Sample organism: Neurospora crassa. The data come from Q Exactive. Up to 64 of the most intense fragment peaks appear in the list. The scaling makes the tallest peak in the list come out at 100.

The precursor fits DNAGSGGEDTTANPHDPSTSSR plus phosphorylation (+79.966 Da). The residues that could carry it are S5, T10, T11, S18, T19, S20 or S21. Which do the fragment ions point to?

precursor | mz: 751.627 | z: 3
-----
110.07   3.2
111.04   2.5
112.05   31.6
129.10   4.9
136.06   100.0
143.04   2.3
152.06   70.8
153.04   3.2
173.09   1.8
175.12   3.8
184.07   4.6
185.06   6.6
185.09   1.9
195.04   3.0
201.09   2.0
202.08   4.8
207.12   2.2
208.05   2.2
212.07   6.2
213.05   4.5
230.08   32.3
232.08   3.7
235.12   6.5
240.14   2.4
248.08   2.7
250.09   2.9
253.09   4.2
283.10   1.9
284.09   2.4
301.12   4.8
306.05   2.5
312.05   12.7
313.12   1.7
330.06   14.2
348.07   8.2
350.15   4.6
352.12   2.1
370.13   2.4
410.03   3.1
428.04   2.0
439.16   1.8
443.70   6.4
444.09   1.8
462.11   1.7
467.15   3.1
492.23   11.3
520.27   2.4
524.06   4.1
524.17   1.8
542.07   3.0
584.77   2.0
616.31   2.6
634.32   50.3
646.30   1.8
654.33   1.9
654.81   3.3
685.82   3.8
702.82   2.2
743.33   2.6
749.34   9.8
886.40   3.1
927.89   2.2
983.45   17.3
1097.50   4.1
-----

Looking at y13 2+ at 685.82 and y14 2+ at 743.33, the match is with S5, not with T10. The modification must be on S5, not on T11, to fit y13 2+ at 685.82 and y14 2+ at 743.33. The assignment to S5 agrees with y9 2+ at 492.23, y6 at 634.32 and y9 at 983.45, while the assignment to S18 does not. S5 is the site: DNAGS[Phospho]GGEDTTANPHDPSTSSR.

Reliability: 95%
Peak labels: 110.07 immonium H, 175.12 y1, 202.08 a2, 212.07 b2-H2O, 213.05 b2-NH3, 230.08 b2, 283.10 b3-H2O, 284.09 b3-NH3, 301.12 b3, 350.15 int(PHD), 443.70 y8 2+, 492.23 y9 2+, 584.77 y11 2+, 616.31 y6-H2O, 634.32 y6, 685.82 y13 2+, 743.33 y14 2+, 749.34 y7, 886.40 y8, 927.89 y19-H3PO4 2+, 983.45 y9, 1097.50 y10